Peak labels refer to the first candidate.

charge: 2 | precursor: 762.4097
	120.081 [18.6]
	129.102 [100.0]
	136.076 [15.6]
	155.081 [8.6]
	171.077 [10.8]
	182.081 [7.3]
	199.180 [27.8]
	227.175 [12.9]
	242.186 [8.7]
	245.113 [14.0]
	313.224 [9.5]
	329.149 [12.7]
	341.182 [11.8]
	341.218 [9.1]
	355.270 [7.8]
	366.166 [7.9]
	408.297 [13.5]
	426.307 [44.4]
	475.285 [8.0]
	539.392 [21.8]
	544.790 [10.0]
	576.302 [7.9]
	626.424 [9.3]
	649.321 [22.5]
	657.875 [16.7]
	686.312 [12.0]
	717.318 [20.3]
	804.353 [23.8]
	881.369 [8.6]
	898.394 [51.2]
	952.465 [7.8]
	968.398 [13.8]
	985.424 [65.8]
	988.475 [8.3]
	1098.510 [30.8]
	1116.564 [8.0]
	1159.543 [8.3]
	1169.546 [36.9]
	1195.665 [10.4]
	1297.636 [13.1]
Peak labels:
182.081  y1+ +Y
329.149  y2+ +F
686.312  y5+ +KDN
898.394  y7+ +PD
985.424  y8+ +S
1098.510  y9+ +I
1169.546  y10+ +A
1297.636  y11+ +K
649.321  y11++
227.175  b2+ +LL
355.270  b3+ +K
426.307  b4+ +A
539.392  b5+ +I
626.424  b6+ +S
1195.665  b11+
881.369  y7-NH3+
968.398  y8-NH3+
408.297  b4-H2O+
475.285  b9-NH3++
199.180  a2+
242.186  int LK
313.224  int LKA
341.182  int PDK
717.318  int PDKDNF
120.081  Imm-F
136.076  Imm-Y
Likeliest peptide: LLKAISPDKDNFY (99%)
Formula: C71H110N16O21; Precursor error: +1.1 ppm; Explained intensity: 68%; Protein: NAD(P) transhydrogenase, mitochondrial (NNT, Q13423); Measured neutral mass: 1522.805 Da; Residues whose order the peaks leave open: P7-D8, K9-N11

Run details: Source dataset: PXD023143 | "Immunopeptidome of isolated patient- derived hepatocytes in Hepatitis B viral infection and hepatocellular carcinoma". Sampled organism(s): Homo sapiens. Data were acquired on peptides that had not been treated with a protease. The instrument in this experiment was Orbitrap Fusion Lumos; ions were fragmented by HCD.